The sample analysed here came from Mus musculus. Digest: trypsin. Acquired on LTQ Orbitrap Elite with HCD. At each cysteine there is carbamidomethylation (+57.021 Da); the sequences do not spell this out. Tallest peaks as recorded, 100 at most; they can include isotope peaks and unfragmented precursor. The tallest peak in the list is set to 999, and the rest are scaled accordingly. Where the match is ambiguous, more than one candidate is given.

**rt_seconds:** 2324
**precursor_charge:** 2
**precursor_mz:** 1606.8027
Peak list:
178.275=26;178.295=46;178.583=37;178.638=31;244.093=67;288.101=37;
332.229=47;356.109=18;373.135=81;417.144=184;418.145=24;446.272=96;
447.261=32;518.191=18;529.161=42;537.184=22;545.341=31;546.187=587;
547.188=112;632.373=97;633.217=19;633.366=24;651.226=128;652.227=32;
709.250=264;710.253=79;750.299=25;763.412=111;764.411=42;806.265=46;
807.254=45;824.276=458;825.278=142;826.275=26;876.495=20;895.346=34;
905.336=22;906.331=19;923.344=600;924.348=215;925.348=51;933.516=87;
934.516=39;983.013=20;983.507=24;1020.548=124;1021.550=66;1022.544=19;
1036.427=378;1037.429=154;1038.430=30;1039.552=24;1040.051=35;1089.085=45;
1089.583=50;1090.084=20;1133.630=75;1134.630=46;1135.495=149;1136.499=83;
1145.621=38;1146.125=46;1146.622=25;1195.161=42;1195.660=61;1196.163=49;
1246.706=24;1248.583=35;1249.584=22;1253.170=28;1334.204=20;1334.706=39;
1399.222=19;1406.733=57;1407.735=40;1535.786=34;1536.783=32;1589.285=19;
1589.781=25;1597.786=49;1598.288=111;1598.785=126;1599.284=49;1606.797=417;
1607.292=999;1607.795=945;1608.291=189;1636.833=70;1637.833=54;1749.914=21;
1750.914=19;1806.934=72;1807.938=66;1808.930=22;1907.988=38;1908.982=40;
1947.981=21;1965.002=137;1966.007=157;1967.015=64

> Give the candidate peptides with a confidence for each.
(ac)-MNEEYDVIVLGTGLTECILSGIMSVNGKK (99%)

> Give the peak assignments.
ion	m/z
int(NE)	244.093
b2	288.101
y3	332.229
int(NEE)	373.135
b3	417.144
b3 iso1	418.145
y4	446.272
a4	518.191
b4-NH3	529.161
int(EEYD)	537.184
y5	545.341
b4	546.187
b4 iso1	547.188
y6	632.373
b5	709.250
b5 iso1	710.253
y7	763.412
y7 iso1	764.411
b6-H2O	806.265
b6-NH3	807.254
b6	824.276
b6 iso1	825.278
b6 iso2	826.275
y8	876.495
a7	895.346
b7-H2O	905.336
b7-H2O iso1	906.331
b7	923.344
b7 iso1	924.348
b7 iso2	925.348
y9	933.516
y9 iso1	934.516
y19 2+	983.013
y19 2+ iso1	983.507
y10	1020.548
y10 iso1	1021.550
b8	1036.427
b8 iso1	1037.429
b8 iso2	1038.430
y20 2+	1039.552
y20 2+ iso1	1040.051
y21 2+	1089.085
y21 2+ iso1	1089.583
y21 2+ iso2	1090.084
y11	1133.630
y11 iso1	1134.630
b9	1135.495
b9 iso1	1136.499
y22 2+	1145.621
y22 2+ iso1	1146.125
y22 2+ iso2	1146.622
y23 2+	1195.161
y23 2+ iso1	1195.660
y23 2+ iso2	1196.163
y12	1246.706
b10	1248.583
b10 iso1	1249.584
y25 2+	1334.204
y25 2+ iso1	1334.706
y13	1406.733
y13 iso1	1407.735
y14	1535.786
y14 iso1	1536.783
p-H2O 2+	1597.786
p-NH3 2+	1598.288
p-NH3 2+ iso1	1598.785
p-NH3 2+ iso2	1599.284
p 2+	1606.797
p 2+ iso1	1607.292
p 2+ iso2	1607.795
p 2+ iso3	1608.291
y15	1636.833
y15 iso1	1637.833
y16	1749.914
y16 iso1	1750.914
y17	1806.934
y17 iso1	1807.938
y17 iso2	1808.930
y18	1907.988
y18 iso1	1908.982
y19-NH3	1947.981
y19	1965.002
y19 iso1	1966.007
y19 iso2	1967.015